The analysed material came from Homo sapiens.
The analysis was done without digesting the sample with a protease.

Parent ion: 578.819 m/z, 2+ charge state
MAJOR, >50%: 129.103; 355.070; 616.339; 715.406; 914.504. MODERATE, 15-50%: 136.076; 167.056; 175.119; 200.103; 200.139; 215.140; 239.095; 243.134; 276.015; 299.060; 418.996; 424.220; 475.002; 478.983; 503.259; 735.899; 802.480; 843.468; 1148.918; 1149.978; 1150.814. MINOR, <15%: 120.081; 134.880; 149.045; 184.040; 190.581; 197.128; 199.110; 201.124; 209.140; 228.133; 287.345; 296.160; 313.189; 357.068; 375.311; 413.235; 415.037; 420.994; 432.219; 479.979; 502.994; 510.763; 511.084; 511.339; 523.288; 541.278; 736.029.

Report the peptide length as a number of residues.
It contains 10 residues.

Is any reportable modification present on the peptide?
None.

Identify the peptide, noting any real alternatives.
ELAQVLAQER
Probability correct: 0.99

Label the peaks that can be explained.
616.339 = y5; 715.406 = y6; 914.504 = y8; 503.259 = y4; 215.140 = a2; 843.468 = y7; 200.103 = int(AQ); 243.134 = b2; 200.139 = int(QV-CO); 424.220 = b4-H2O; 175.119 = y1; 432.219 = y3; 296.160 = b3-H2O; 313.189 = int(LAQ); 413.235 = y7-H2O²⁺; 523.288 = b5-H2O; 228.133 = int(QV)